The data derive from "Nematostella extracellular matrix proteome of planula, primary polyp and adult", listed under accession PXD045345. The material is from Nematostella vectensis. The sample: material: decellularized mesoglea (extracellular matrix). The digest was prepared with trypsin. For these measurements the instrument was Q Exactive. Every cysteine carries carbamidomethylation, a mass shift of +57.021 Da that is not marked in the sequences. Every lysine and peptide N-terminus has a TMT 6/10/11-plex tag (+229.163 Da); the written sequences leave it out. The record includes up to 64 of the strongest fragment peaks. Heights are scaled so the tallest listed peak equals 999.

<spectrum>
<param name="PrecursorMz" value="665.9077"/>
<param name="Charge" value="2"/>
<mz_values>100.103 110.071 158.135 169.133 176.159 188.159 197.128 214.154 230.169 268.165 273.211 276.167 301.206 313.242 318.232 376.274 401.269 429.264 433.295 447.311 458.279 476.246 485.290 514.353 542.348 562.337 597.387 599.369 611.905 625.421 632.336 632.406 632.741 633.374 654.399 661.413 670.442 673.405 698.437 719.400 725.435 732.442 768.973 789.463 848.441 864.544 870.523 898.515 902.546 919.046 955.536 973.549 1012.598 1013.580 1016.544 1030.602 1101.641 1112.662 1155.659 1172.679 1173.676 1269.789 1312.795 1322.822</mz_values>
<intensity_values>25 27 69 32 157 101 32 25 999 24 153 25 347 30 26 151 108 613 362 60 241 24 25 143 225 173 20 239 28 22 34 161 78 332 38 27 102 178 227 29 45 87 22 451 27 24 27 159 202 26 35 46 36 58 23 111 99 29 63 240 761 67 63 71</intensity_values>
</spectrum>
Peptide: AQIGVAEGK 0.99
Modified residues: only the fixed ones
Theoretical neutral mass: 1329.8022 Da
Matched intensity: 63%
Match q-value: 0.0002
Precursor neutral mass: 1329.801 Da
Identified fragments: y1 376.274; y2 433.295; y3 562.337; y4 633.374; y5 732.442; y6 789.463; y7 902.546; y8 1030.602; b1 301.206; b2 429.264; b3 542.348; b4 599.369; b5 698.437; b7 898.515; b8 955.536; y8-H2O 1012.598; y8-NH3 1013.580; a1 273.211; a2 401.269; a3 514.353; a5 670.442; a7 870.523; cleaved tag 230.169